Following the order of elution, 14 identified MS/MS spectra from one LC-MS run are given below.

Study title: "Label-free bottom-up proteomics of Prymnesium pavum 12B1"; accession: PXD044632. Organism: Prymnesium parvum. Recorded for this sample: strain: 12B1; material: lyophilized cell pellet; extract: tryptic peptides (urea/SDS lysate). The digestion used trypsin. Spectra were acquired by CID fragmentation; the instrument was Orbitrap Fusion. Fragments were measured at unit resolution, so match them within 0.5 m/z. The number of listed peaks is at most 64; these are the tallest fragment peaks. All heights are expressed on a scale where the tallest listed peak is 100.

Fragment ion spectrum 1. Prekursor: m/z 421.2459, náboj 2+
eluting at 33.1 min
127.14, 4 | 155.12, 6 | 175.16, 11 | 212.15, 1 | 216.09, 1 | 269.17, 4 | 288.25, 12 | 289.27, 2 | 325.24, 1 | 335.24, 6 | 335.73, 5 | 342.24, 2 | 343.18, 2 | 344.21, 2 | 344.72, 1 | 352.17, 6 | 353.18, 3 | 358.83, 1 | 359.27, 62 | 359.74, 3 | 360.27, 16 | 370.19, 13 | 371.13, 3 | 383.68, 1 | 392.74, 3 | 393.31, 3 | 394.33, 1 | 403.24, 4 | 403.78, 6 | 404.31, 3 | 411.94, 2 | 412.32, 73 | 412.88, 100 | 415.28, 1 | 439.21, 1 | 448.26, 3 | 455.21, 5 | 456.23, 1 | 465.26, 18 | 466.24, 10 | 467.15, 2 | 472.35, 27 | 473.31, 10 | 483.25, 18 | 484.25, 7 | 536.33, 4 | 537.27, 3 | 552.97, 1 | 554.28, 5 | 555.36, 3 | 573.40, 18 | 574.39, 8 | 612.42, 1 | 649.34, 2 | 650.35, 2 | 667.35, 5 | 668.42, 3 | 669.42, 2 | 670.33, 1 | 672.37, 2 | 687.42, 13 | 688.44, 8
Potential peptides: {"GPNTIAIR": "99%"}
Molecular formula: C36H64N12O11; Precursor mass error: -5.3 ppm; Explained intensity: 63%
Fragment ions: a2 at 127.14, b2 at 155.12, y1 at 175.16, b3 at 269.17, y2 at 288.25, y6^2 at 344.21, b4-H2O at 352.17, y3 at 359.27, b4 at 370.19, b4 isotope at 371.13, y7^2 at 392.74, precursor-H2O^2 at 412.32, b5-H2O at 465.26, y4 at 472.35, y4 isotope at 473.31, b5 at 483.25, b5 isotope at 484.25, b6-H2O at 536.33, b6 at 554.28, y5 at 573.40, y5 isotope at 574.39, b7-H2O at 649.34, b7-NH3 at 650.35, b7 at 667.35, y6 at 687.42, y6 isotope at 688.44

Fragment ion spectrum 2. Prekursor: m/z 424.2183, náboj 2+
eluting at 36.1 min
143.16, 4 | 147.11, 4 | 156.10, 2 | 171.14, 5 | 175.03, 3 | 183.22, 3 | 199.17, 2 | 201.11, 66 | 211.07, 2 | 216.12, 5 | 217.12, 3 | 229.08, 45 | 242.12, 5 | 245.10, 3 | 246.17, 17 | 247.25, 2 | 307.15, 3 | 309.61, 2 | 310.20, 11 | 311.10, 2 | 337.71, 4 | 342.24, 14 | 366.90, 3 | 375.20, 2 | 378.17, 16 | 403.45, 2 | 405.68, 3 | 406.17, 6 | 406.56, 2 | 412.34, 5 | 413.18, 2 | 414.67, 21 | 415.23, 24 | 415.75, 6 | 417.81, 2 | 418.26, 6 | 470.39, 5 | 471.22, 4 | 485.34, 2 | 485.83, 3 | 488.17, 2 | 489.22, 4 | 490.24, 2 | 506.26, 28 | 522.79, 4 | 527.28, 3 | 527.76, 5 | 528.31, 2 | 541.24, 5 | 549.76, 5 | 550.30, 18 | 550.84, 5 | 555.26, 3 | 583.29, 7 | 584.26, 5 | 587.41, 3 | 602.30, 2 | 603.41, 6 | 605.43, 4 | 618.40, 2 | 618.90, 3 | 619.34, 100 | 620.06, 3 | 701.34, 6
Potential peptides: {"DILQAC[Carbamidomethyl]K": "99%"}
Molecular formula: C35H62N10O12S; Precursor mass error: -5.8 ppm; Explained intensity: 60%; Source protein: methionine synthase (AB1Y20_000608, A0AB34K906); Organism: Prymnesium parvum
Fragment ions: y1 at 147.11, a2 at 201.11, b2-H2O at 211.07, b2 at 229.08, y2 at 307.15, y5^2 at 310.20, b3 at 342.24, y3 at 378.17, precursor-H2O^2 at 415.23, y4-NH3 at 489.22, y4 at 506.26, b5 at 541.24, y5-NH3 at 602.30, y5 at 619.34, b6 at 701.34

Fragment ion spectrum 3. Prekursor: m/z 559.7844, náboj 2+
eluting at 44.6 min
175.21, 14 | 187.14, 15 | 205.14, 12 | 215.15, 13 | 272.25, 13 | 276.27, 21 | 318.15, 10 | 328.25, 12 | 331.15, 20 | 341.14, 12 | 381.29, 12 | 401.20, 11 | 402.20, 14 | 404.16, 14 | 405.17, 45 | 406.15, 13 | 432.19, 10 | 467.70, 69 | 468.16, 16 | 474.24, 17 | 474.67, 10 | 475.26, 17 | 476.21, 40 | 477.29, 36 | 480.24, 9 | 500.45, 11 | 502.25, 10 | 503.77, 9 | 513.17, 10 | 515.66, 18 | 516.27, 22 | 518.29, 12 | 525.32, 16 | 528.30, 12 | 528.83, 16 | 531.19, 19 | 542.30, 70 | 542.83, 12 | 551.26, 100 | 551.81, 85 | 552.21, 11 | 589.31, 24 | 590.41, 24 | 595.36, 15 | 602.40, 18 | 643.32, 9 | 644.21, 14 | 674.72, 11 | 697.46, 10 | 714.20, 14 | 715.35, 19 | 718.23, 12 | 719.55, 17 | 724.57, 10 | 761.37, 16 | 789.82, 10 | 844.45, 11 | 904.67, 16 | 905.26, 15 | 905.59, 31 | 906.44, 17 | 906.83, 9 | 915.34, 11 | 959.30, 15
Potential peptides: {"LTDAELAETR": "99%"}
Molecular formula: C46H79N13O19; Precursor mass error: -6.5 ppm; Explained intensity: 17%; Source protein: Signal recognition particle SRP54 subunit M-domain domain-containing protein (AB1Y20_016434, A0AB34ICQ4); Organism: Prymnesium parvum
Fragment ions: y1 at 175.21, a2 at 187.14, b2 at 215.15, y2 at 276.27, b4 at 401.20, y3 at 405.17, y3 isotope at 406.15, y4 at 476.21, y5 at 589.31, b6 at 643.32, y6 at 718.23

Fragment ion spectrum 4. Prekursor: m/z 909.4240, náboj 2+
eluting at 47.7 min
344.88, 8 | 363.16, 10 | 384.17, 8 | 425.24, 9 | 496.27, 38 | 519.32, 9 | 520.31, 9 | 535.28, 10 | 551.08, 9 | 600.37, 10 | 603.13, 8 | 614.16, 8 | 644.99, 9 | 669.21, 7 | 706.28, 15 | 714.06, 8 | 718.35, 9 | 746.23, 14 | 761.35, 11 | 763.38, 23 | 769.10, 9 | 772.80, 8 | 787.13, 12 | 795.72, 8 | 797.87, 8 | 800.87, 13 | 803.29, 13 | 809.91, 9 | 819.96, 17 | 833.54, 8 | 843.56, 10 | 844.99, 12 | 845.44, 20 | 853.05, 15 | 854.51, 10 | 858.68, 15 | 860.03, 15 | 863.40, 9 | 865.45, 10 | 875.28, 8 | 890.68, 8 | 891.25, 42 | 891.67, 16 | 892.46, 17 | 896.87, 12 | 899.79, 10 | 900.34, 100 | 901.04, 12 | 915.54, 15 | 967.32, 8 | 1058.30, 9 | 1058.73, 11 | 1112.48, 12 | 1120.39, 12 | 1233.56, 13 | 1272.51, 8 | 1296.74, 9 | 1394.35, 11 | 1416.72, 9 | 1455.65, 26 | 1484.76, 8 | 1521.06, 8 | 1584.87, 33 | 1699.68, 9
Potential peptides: {"EVLNELREENGGDESK": "99%"}
Molecular formula: C73H120N22O32; Precursor mass error: -5.7 ppm; Explained intensity: 30%; Source protein: Nucleolar protein 56 (AB1Y20_023703, A0AB34JFG4); Organism: Prymnesium parvum
Fragment ions: y3 at 363.16, y5 at 535.28, y7 at 706.28, y14^2 at 795.72, y15^2 at 844.99, b7 at 854.51, precursor-H2O^2 at 900.34, b9 at 1112.48, y10 at 1120.39, y11 at 1233.56, b13 at 1455.65, b14 at 1584.87

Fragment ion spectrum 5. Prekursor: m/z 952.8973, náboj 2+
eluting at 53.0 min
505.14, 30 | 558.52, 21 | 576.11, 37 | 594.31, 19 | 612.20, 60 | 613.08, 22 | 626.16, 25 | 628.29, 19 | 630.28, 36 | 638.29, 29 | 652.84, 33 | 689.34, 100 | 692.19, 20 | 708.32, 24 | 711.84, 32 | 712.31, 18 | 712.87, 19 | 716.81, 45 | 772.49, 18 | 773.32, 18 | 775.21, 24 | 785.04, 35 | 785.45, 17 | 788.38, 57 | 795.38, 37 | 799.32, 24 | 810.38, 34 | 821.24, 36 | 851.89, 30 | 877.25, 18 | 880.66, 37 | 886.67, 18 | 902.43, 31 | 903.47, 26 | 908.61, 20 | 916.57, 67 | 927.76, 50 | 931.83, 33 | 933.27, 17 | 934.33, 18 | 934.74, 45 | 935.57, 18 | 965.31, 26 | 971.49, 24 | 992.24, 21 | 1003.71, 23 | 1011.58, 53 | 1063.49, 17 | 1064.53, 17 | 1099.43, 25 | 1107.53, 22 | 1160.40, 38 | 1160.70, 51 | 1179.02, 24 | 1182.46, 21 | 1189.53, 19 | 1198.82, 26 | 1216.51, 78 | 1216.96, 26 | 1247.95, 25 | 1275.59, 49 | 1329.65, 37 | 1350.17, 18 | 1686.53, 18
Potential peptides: {"EGEENADDEGAVLADGGEK": "90%"}
Molecular formula: C75H117N21O37; Precursor mass error: -6.2 ppm; Explained intensity: 36%; Source protein: La-related protein 7 (AB1Y20_004022, A0AB34J6Y4); Organism: Prymnesium parvum
Fragment ions: y5 at 505.14, y6 at 576.11, b6-H2O at 612.20, b6 at 630.28, y13^2 at 638.29, y7 at 689.34, y8 at 788.38, y16^2 at 795.38, y10 at 916.57, b9-H2O at 971.49, b11-H2O at 1099.43, y12 at 1160.70, b12 at 1216.51, y13 at 1275.59, b13 at 1329.65

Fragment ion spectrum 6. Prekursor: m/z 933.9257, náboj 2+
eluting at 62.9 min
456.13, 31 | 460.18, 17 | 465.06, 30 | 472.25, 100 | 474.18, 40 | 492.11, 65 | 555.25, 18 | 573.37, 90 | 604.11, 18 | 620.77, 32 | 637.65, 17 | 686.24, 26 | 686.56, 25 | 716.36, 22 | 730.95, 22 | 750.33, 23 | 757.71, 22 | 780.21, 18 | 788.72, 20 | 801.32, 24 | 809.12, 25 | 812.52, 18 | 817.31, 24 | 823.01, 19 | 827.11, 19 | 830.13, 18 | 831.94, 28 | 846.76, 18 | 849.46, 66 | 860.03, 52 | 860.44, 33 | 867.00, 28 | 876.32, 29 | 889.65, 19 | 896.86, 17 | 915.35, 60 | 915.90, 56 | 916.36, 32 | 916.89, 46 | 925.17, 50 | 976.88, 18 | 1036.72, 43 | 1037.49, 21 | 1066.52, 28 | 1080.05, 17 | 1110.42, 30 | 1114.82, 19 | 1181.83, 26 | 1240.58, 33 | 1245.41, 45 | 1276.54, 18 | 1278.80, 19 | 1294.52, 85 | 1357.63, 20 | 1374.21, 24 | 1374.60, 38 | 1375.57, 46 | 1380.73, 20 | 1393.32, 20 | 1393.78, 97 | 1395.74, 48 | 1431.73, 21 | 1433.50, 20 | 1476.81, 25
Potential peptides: {"LASSDPDTC[Carbamidomethyl]AYITPAER": "90%"}
Molecular formula: C78H123N21O30S; Precursor mass error: -5.2 ppm; Explained intensity: 32%; Source protein: Major facilitator superfamily (MFS) profile domain-containing protein (AB1Y20_000068, A0AB34K7E8); Organism: Prymnesium parvum
Fragment ions: b5-H2O at 456.13, y4 at 472.25, b5 at 474.18, y5-H2O at 555.25, y5 at 573.37, b7 or y6 at 686.24, y7 at 849.46, precursor-H2O^2 at 925.17, b12-H2O at 1276.54, b12 at 1294.52, y12 at 1393.78, b13 at 1395.74

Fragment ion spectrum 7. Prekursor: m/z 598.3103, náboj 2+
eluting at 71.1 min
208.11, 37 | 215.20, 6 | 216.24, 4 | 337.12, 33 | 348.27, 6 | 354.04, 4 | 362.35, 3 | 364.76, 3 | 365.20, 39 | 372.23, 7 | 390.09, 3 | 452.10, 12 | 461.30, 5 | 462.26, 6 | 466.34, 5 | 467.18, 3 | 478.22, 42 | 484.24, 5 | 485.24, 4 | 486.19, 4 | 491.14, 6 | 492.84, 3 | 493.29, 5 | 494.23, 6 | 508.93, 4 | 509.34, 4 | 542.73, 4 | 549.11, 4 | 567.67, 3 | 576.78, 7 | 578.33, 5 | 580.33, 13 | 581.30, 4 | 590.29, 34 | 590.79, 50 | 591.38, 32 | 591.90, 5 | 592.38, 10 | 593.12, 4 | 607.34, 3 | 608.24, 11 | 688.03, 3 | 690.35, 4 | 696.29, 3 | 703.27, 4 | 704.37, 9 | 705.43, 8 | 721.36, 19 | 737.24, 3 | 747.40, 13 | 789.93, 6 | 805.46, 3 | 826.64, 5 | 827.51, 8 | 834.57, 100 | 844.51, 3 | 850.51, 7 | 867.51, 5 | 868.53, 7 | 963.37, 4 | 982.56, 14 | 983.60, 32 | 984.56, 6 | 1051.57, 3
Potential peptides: {"LTDYLEINSK": "90%"}
Molecular formula: C53H86N12O19; Precursor mass error: -6.0 ppm; Explained intensity: 8%; Source protein: Glutamate synthase (AB1Y20_009797, A0AB34K6B4); Organism: Prymnesium parvum
Fragment ions: b2 at 215.20, y3 at 348.27, y4 at 461.30, b4 at 493.29, y5 at 590.29, y6 at 703.27

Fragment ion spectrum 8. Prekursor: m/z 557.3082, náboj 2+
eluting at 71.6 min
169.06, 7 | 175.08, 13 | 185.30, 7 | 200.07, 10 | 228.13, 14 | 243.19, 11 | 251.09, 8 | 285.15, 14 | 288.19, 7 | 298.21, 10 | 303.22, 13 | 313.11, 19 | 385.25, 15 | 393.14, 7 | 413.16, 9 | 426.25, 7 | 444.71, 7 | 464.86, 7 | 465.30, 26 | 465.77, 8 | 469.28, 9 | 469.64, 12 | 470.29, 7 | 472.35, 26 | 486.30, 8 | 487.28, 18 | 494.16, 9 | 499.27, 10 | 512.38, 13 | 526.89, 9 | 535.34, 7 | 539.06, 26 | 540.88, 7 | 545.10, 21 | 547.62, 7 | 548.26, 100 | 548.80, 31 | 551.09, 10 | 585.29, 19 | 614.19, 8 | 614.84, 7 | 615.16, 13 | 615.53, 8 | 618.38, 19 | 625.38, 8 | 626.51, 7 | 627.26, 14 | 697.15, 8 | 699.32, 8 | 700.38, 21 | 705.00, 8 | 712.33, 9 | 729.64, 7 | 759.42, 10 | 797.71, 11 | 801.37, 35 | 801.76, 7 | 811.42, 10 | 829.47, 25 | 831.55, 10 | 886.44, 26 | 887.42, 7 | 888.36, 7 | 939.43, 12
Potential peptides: {"ALQWQALQR": "99%"}
Molecular formula: C50H80N16O13; Precursor mass error: -6.5 ppm; Explained intensity: 34%; Source protein: Calponin-homology (CH) domain-containing protein (AB1Y20_004778, A0AB34J062); Organism: Prymnesium parvum
Fragment ions: y1 at 175.08, a3 or y2-H2O at 285.15, y2 at 303.22, b3 at 313.11, y7^2 at 465.30, y4 at 487.28, b4 at 499.27, precursor-H2O^2 at 548.26, y5 at 615.16, b5 at 627.26, y6 at 801.37, b7 at 811.42, b8 at 939.43

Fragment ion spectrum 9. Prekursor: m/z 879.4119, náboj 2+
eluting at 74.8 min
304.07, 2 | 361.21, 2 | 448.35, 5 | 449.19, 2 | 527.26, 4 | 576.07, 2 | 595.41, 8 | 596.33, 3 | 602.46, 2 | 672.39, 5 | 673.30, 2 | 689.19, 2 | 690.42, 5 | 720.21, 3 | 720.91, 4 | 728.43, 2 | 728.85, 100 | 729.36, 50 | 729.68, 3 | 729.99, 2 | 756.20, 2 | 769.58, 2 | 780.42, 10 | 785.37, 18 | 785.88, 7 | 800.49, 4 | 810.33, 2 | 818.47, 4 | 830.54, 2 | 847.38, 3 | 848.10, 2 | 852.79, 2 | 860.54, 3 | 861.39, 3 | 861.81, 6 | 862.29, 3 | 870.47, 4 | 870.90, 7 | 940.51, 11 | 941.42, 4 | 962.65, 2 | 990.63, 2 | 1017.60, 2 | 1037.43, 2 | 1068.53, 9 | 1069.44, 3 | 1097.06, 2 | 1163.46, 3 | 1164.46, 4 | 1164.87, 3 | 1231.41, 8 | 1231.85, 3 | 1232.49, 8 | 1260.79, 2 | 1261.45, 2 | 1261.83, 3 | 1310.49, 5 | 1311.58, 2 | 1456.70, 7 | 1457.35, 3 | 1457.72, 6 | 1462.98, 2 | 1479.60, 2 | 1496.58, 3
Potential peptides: {"TSLPQYQC[Carbamidomethyl]GQFSVSR": "99%"}
Molecular formula: C75H116N22O25S; Precursor mass error: -6.3 ppm; Explained intensity: 56%; Source protein: PX domain-containing protein (AB1Y20_012759, A0AB34IJD0); Organism: Prymnesium parvum
Fragment ions: y3 at 361.21, y4 at 448.35, b5 at 527.26, y5 at 595.41, y5 isotope at 596.33, b6-H2O at 672.39, b6 at 690.42, y12^2 at 728.85, y7 at 780.42, y13^2 at 785.37, b7-H2O at 800.49, b7 at 818.47, precursor-H2O^2 at 870.47, y8 at 940.51, y8 isotope at 941.42, b9-H2O at 1017.60, y9 at 1068.53, y9 isotope at 1069.44, b10 at 1163.46, b11 at 1310.49, b11 isotope at 1311.58, y12 at 1456.70, b13 at 1496.58

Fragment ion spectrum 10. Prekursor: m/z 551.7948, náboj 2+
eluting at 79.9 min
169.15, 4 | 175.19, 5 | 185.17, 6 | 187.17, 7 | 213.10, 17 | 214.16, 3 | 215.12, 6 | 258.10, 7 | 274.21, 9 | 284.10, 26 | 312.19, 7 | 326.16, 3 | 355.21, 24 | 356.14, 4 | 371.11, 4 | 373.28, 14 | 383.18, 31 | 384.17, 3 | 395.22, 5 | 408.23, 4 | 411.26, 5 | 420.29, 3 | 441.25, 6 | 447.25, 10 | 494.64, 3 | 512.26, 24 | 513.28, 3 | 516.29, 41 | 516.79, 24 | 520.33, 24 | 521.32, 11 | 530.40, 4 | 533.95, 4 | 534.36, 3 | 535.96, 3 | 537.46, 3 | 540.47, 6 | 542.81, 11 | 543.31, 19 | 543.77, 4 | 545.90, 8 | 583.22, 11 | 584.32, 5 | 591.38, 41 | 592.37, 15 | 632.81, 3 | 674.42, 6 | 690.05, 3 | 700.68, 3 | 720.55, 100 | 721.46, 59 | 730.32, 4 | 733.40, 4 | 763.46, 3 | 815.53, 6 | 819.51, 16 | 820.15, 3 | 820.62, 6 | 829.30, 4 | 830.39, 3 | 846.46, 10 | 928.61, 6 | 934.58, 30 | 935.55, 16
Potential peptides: {"APDVEAFVVR": "99%"}
Molecular formula: C50H79N13O15; Precursor mass error: -6.2 ppm; Explained intensity: 70%; Source protein: Proteasome alpha-type subunits domain-containing protein (AB1Y20_000909, A0AB34K656); Organism: Prymnesium parvum
Fragment ions: b2 at 169.15, y1 at 175.19, y2 at 274.21, b3 at 284.10, a4 at 355.21, y3 at 373.28, b4 at 383.18, b4 isotope at 384.17, b5 at 512.26, b5 isotope at 513.28, y9^2 at 516.29, y4 at 520.33, y4 isotope at 521.32, precursor-H2O^2 at 542.81, b6 at 583.22, b6 isotope at 584.32, y5 at 591.38, y5 isotope at 592.37, y6 at 720.55, y6 isotope at 721.46, b7 at 730.32, y7 at 819.51, b9 at 928.61, y8 at 934.58, y8 isotope at 935.55

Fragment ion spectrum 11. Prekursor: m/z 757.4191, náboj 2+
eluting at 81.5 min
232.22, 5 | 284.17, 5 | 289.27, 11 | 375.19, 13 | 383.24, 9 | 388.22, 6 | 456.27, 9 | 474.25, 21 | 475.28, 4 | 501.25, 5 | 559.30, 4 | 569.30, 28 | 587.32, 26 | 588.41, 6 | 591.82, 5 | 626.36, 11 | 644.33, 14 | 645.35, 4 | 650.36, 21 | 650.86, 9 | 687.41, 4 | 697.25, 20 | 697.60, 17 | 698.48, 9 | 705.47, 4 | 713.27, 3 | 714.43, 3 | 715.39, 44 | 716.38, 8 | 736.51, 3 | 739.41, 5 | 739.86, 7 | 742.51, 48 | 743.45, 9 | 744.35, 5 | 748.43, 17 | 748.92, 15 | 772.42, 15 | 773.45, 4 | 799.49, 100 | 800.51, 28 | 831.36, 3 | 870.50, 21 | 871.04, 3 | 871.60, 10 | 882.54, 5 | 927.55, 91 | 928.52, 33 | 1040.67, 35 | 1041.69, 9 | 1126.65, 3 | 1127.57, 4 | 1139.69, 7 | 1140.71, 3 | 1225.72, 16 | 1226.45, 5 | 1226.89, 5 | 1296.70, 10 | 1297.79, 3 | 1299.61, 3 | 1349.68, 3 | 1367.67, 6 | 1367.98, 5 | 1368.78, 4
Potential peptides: {"TIC[Carbamidomethyl]VIGAGPSGLVAAK": "99%"}
Molecular formula: C66H116N18O20S; Precursor mass error: -6.4 ppm; Explained intensity: 82%; Source protein: Dimethylaniline monooxygenase (AB1Y20_015037, A0AB34JVX5); Organism: Prymnesium parvum
Fragment ions: y3 at 289.27, b3 at 375.19, y4 at 388.22, b4-H2O at 456.27, b4 at 474.25, b4 isotope at 475.28, y5 at 501.25, a5 at 559.30, b5-H2O at 569.30, b5 at 587.32, b5 isotope at 588.41, b6-H2O at 626.36, b6 at 644.33, y14^2 at 650.36, a7 at 687.41, b7-H2O at 697.25, b7 at 715.39, b7 isotope at 716.38, y8 at 742.51, y8 isotope at 743.45, precursor-H2O^2 at 748.43, b8 at 772.42, b8 isotope at 773.45, y9 at 799.49, y9 isotope at 800.51, y10 at 870.50, y11 at 927.55, y11 isotope at 928.52, y12 at 1040.67, y12 isotope at 1041.69, b12 at 1126.65, y13 at 1139.69, y13 isotope at 1140.71, b13 at 1225.72, b14 at 1296.70, b14 isotope at 1297.79, y14 at 1299.61, b15-H2O at 1349.68, b15 at 1367.67

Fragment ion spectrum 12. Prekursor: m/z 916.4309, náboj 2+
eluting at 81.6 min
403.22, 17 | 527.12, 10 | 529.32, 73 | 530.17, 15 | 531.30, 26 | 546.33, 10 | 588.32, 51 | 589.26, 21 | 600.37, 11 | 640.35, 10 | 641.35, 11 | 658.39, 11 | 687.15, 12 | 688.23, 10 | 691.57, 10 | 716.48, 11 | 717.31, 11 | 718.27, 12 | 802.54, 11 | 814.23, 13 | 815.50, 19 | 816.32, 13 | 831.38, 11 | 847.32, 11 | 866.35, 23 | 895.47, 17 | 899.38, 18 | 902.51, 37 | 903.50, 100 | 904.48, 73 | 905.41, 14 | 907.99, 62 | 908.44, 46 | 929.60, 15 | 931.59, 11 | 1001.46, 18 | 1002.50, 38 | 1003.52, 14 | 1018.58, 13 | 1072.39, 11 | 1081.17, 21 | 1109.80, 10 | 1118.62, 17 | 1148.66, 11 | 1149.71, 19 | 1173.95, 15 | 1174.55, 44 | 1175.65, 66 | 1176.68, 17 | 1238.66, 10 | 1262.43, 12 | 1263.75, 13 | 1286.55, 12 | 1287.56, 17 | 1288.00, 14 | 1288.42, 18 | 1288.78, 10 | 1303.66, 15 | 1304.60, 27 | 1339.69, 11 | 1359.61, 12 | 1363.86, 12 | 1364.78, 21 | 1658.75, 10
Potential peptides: {"SSLDAAIGDVGEADEVQR": "90%"}
Molecular formula: C74H122N22O32; Precursor mass error: -6.7 ppm; Explained intensity: 27%; Source protein: Myosin motor domain-containing protein (AB1Y20_003988, A0AB34J8H1); Organism: Prymnesium parvum
Fragment ions: b4 at 403.22, y4 at 531.30, b7-H2O at 640.35, b7 at 658.39, y8 at 903.50, y8 isotope at 904.48, b10 at 929.60, y9 at 1002.50, y9 isotope at 1003.52, y11 at 1174.55, y12 at 1287.56

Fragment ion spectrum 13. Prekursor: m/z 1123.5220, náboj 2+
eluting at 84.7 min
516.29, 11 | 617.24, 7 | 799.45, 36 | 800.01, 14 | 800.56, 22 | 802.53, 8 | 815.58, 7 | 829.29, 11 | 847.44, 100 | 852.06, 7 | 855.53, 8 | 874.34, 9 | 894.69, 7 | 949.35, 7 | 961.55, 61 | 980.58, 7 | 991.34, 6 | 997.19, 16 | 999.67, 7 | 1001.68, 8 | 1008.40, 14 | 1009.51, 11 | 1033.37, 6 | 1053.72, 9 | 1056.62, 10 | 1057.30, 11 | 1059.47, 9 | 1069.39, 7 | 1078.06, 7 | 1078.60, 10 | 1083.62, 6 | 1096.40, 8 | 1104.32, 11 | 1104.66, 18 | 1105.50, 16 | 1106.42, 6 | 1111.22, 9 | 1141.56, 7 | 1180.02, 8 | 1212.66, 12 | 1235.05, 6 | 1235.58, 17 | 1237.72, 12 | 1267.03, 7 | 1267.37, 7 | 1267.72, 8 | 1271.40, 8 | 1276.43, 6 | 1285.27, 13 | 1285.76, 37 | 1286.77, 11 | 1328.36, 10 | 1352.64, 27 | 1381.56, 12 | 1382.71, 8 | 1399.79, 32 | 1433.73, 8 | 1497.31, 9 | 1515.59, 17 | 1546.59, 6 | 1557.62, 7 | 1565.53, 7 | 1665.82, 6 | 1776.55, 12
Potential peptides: {"ILAATTC[Carbamidomethyl]YDIYNPSGEC[Carbamidomethyl]VAK": "90%"}
Molecular formula: C97H152N24O33S2; Precursor mass error: -4.5 ppm; Explained intensity: 45%; Source protein: Phospholipid scramblase (AB1Y20_006117, A0AB34J527); Organism: Prymnesium parvum
Fragment ions: y8-H2O or y14-H2O^2 at 829.29, y8 at 847.44, b8 at 894.69, y9 at 961.55, b9-H2O at 991.34, y18-H2O^2 at 1001.68, b10-H2O at 1104.66, y11 at 1237.72, b11-H2O at 1267.72, b11 at 1285.76, b11 isotope at 1286.77, y12 at 1352.64, b12-H2O at 1381.56, b12 at 1399.79, y13 at 1515.59, y15 at 1776.55

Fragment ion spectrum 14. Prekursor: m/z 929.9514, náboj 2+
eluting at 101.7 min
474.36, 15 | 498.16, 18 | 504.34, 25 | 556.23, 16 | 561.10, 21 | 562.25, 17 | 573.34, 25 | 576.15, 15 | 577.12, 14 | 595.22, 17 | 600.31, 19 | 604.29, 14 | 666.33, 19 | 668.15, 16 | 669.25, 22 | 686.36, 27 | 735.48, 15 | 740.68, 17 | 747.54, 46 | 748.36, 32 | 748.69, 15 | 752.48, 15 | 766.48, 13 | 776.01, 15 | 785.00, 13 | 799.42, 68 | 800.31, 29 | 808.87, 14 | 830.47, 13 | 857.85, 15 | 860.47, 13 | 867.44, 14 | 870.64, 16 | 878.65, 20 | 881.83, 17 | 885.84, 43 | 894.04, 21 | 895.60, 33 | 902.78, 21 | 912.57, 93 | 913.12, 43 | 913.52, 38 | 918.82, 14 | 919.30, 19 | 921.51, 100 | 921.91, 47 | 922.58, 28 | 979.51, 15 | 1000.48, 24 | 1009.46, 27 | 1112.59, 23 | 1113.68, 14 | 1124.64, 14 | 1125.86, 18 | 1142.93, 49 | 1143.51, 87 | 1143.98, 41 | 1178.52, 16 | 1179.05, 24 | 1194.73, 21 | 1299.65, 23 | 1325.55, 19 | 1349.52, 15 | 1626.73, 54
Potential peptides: {"KIGFDSFVDDLSSVDSK": "85%"}
Molecular formula: C82H127N19O30; Precursor mass error: -6.1 ppm; Explained intensity: 8%; Source protein: methionine adenosyltransferase (AB1Y20_005107, A0AB34J5M7); Organism: Prymnesium parvum
Fragment ions: b5 at 561.10, y6-H2O at 604.29, y7 at 735.48, precursor-NH3^2 at 921.91, b9 at 1009.46, b10 at 1124.64